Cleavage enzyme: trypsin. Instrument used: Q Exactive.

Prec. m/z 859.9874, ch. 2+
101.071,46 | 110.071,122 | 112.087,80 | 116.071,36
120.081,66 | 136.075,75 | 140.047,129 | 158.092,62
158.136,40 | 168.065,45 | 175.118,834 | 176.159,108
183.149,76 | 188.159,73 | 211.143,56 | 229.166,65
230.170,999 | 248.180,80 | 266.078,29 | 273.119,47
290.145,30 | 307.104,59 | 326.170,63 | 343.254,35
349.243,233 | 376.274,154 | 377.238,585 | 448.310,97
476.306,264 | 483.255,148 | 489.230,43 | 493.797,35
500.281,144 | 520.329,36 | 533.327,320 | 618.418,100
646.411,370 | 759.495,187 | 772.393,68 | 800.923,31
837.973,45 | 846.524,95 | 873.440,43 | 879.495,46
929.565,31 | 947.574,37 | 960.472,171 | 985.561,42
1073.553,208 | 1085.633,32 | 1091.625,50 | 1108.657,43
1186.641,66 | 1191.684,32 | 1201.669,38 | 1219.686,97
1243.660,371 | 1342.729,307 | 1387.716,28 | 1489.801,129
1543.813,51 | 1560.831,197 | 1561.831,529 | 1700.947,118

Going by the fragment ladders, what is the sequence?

For precursor m/z 859.9874 and charge 2+: neutral mass 1717.960 Da.

y ions, from the C-terminus, starting at water plus a proton (19.018):
y1 175.118: +156.100 = R
y2 290.145: +115.027 = D
y4 500.281: +210.136 = a gap that fits L/I + P (order open)
y? 772.393: +272.112 = residues not identified by this step
y? 873.440: +101.047 = T
y? 960.472: +87.032 = S
y? 1073.553: +113.081 = L/I
y? 1186.641: +113.088 = L/I
y? 1243.660: +57.019 = G
y? 1342.729: +99.069 = V
From the last y ion to the whole peptide (MH+): 376.24 = F with the terminal +229.16

b series | from N-terminus | start H+ (1.007):
b1 377.238: +376.231 = F with the terminal +229.16
b2 476.306: +99.068 = V
b3 533.327: +57.021 = G
b4 646.411: +113.084 = L/I
b5 759.495: +113.084 = L/I
b6 846.524: +87.029 = S
b7 947.574: +101.050 = T
b9 1091.625: +144.051 = a gap that fits G + S (order open)
b10 1219.686: +128.061 = Q

From these steps alone: (tmt)-FVGLLST(144.051 Da)Q(210.136 Da)DR. L is written for L/I.

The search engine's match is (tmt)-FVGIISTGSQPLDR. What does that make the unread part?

GS accounts for the 144.051 gap (calc. 144.053).
PL accounts for the 210.136 gap (calc. 210.137).
Total: 1717.957 Da calculated, 1717.960 Da from the precursor.

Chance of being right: 99%
Fragment matches: 175.12 = y1, 290.15 = y2, 500.28 = y4, 772.39 = y7, 873.44 = y8, 960.47 = y9, 1073.55 = y10, 1186.64 = y11, 1243.66 = y12, 1342.73 = y13, 377.24 = b1, 476.31 = b2, 533.33 = b3, 646.41 = b4, 759.50 = b5, 846.52 = b6, 947.57 = b7, 1091.63 = b9, 1219.69 = b10, 158.09 = y1-NH3, 273.12 = y2-NH3, 483.26 = y4-NH3, 929.57 = b7-H2O, 1201.67 = b10-H2O, 349.24 = a1, 448.31 = a2, 618.42 = a4, 1191.68 = a10, 183.15 = int PL-CO, 211.14 = int PL, 326.17 = int PLD, 101.07 = immonium Q, 112.09 = immonium R-NH3, 120.08 = immonium F, 230.17 = tag ion